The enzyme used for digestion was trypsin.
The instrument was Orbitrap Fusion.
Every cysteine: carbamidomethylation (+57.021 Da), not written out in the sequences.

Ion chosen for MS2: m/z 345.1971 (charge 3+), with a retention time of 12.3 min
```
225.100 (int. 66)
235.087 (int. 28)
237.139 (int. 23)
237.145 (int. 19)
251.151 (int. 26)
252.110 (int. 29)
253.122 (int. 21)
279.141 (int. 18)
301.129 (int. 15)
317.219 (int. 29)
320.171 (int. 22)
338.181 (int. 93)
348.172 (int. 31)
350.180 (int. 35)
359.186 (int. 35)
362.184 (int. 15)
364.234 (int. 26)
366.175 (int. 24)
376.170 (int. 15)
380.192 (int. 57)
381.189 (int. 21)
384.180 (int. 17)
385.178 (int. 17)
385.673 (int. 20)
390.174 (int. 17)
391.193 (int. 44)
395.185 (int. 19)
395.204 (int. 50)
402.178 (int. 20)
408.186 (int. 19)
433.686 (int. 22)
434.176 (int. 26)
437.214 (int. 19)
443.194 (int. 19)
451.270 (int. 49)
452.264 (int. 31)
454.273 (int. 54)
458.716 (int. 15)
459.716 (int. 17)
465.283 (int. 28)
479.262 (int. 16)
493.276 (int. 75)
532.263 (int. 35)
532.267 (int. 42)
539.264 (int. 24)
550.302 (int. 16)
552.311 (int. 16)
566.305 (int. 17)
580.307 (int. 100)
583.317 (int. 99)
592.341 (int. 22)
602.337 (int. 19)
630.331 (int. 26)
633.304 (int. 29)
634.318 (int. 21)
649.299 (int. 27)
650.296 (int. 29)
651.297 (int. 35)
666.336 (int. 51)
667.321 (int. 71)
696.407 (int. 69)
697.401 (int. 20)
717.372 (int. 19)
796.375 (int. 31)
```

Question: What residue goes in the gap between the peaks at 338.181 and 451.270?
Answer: Between the peaks lies a gap of 113.089, matching leucine or isoleucine (L/I), for which the residue mass is 113.084.

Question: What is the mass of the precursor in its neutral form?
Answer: Mass (neutral) 1032.569 Da, computed as (m/z − 1.00728) × 3.

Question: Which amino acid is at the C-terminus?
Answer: It is lysine (K).

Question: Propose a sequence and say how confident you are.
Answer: SHLLEHVAK
Chance of being right: 0.99
Other possibilities: nothing close

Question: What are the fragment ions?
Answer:
- y3, 317.219
- y4, 454.273
- y5, 583.317
- y6, 696.407
- b2, 225.100
- b3, 338.181
- b4, 451.270
- b5, 580.307
- b6, 717.372
- b6(2+), 359.186
- b3-18, 320.171
- b6-18(2+), 350.180
- a5, 552.311
- internal-LEH-18, 362.184
- internal-HLL, 364.234
- internal-EHV, 366.175
- internal-LEH, 380.192
- internal-EHVA, 437.214
- internal-LEHV, 479.262
- internal-HLLE, 493.276